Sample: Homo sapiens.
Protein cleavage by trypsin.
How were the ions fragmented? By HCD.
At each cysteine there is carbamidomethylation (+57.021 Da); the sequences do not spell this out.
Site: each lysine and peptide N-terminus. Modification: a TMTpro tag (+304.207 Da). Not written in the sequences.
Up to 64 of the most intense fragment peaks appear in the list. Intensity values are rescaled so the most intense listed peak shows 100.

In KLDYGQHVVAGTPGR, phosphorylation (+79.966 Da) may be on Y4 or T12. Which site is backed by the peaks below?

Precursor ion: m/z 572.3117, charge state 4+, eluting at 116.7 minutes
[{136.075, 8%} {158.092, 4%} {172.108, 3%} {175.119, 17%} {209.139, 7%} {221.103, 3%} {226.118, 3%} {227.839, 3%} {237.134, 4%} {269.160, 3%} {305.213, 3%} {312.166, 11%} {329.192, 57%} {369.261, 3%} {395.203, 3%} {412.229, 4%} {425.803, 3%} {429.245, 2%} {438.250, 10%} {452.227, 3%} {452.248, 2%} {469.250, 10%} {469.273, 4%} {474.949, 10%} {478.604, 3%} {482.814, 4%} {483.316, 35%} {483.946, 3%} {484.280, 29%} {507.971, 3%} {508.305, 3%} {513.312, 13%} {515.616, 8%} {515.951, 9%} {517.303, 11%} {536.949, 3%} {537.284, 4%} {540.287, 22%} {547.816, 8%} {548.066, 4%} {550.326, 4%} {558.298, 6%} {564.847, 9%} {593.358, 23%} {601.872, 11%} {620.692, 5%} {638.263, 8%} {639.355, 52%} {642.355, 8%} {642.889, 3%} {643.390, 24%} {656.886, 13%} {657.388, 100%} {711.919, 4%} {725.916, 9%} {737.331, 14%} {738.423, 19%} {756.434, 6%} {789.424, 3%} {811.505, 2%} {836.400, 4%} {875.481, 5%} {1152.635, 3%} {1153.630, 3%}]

Take b7^3 at 484.280, b5^2 at 593.358 and b6^2 at 657.388: this evidence fits T12 and not Y4. The modification resides on T12; written in full, KLDYGQHVVAGT[Phospho]PGR.

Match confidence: near certain, 99%
Fragment assignments:
- 136.075: immonium Y
- 158.092: y1-NH3
- 175.119: y1
- 209.139: internal HV-CO
- 237.134: internal HV
- 305.213: cleaved tag
- 312.166: y3-NH3
- 329.192: y3
- 369.261: b1^2
- 412.229: y4-H3PO4
- 425.803: b2^2
- 438.250: y9-H3PO4^2
- 469.250: y5-H3PO4
- 483.316: b3^2
- 484.280: b7^3
- 517.303: b8^3
- 540.287: y6-H3PO4
- 547.816: precursor-H3PO4^4
- 548.066: precursor-H3PO4^4 13C
- 550.326: b9^3
- 564.847: b4^2
- 593.358: b5^2
- 638.263: y6
- 639.355: y7-H3PO4
- 657.388: b6^2
- 725.916: b7^2
- 737.331: y7
- 738.423: y8-H3PO4
- 836.400: y8
- 875.481: y9-H3PO4